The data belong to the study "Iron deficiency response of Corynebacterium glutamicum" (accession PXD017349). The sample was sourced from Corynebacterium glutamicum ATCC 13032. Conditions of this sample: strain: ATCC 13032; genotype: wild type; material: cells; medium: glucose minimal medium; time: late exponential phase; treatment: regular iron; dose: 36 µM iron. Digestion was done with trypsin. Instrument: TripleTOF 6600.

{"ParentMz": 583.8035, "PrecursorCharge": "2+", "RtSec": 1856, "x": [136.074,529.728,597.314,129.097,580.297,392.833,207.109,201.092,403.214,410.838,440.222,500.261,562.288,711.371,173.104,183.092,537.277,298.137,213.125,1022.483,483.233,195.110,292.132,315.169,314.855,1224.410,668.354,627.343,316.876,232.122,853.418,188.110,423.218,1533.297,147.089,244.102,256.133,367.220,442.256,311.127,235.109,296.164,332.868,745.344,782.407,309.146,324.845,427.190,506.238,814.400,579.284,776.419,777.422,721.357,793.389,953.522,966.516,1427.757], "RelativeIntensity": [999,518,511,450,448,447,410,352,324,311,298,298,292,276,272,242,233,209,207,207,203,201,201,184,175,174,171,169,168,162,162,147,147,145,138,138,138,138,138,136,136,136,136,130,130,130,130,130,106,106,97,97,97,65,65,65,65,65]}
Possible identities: {"EAIAANPPPMR": "near certain, 99%"}
Modified residues: none; Matched intensity: 19%; Backbone bonds with an ion: 6 of 10; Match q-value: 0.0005; Observed mass: 1165.592 Da
Interpreted peaks: 597.314 is y5; 580.297 is y5-NH3; 403.214 is y3; 500.261 is y4; 711.371 is y6; 483.233 is y4-NH3; 296.164 is b3-H2O; 782.407 is y7; 966.516 is y9